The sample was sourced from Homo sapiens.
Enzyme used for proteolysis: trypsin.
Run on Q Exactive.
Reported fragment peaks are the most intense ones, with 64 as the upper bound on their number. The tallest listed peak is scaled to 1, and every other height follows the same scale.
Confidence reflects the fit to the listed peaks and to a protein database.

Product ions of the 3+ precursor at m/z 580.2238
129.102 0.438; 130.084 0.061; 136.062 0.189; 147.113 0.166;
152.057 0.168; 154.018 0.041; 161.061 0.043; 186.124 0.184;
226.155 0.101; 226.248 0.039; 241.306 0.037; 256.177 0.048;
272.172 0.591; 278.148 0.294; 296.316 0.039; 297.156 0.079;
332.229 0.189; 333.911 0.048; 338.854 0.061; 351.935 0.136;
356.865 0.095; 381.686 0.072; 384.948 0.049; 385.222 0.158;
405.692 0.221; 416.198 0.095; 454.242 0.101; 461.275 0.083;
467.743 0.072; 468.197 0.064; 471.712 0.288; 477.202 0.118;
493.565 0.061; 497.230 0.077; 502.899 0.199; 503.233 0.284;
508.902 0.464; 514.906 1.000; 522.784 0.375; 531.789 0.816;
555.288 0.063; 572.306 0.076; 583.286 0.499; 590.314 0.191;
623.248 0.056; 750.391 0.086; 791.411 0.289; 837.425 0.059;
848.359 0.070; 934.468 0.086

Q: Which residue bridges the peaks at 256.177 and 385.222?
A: Gap 129.045: glutamate (E), residue mass 129.043.

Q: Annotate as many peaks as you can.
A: y1-18 129.102, y1 147.113, b2 256.177, y3 332.229, y7(2+) 381.686, b3 385.222, y8-98(2+) 416.198, b4-98 454.242, y4 461.275, y5-18 572.306, b5-98 583.286, y5 590.314

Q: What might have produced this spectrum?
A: RVES[Phospho]EES[Phospho]GDEEGKK
Probability correct: 99%
Next best: nothing close